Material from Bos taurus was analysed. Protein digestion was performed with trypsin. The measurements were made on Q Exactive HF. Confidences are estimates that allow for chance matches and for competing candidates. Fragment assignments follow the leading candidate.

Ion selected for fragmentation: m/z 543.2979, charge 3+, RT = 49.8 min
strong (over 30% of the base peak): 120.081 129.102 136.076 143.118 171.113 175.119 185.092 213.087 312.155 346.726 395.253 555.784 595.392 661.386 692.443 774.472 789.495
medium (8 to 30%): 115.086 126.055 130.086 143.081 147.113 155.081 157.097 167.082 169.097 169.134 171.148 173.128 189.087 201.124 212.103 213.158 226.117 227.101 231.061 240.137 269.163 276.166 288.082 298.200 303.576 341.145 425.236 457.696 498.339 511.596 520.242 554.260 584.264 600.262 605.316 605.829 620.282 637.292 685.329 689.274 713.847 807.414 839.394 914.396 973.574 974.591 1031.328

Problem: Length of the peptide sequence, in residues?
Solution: A total of 17 residues.

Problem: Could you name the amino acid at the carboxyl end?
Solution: Arginine, i.e. R.

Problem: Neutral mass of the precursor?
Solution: The m/z less the proton mass (1.00728), all multiplied by 3, is 1626.872 Da.

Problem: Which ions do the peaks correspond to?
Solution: 175.119 (y1 +R), 498.339 (y4 +PLL), 595.392 (y5 +P), 298.200 (y5(2+)), 692.443 (y6 +P), 346.726 (y6(2+)), 789.495 (y7 +P), 395.253 (y7(2+)), 973.574 (y9 +PS), 143.081 (b2 +AA), 584.264 (b7), 839.394 (b10 +APS), 212.103 (b3-H2O), 341.145 (b4-H2O), 637.292 (b8-H2O), 115.086 (a2), 226.117 (int(GPA))

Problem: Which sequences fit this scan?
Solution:
- AASEGPAAPSPPPPLLR: 0.99

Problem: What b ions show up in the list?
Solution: b2, b7 and b10.